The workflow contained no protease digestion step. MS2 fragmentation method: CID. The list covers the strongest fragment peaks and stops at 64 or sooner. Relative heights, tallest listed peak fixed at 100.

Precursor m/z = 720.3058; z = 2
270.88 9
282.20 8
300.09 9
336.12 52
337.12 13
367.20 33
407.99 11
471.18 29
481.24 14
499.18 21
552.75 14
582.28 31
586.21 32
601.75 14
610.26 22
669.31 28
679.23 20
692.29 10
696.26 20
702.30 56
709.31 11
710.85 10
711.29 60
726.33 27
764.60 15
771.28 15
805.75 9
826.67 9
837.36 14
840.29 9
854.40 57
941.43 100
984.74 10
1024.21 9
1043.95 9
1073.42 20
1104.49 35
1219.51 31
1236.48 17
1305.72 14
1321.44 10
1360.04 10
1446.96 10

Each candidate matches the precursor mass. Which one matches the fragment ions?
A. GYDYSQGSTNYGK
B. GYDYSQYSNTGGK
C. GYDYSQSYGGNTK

Candidate A, GYDYSQGSTNYGK.

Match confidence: 0.99
Labelled peaks:
mz,ion
336.12,b3
367.20,y3
471.18,a4
481.24,y4
499.18,b4
552.75,y10++
582.28,y5
586.21,b5
601.75,y11-NH3++
610.26,y11++
669.31,y6
696.26,b6-H2O
709.31,y7-NH3
711.29,parent-H2O++
726.33,y7
771.28,b7
837.36,y8-NH3
854.40,y8
941.43,y9
1073.42,b10
1104.49,y10
1219.51,y11
1236.48,b11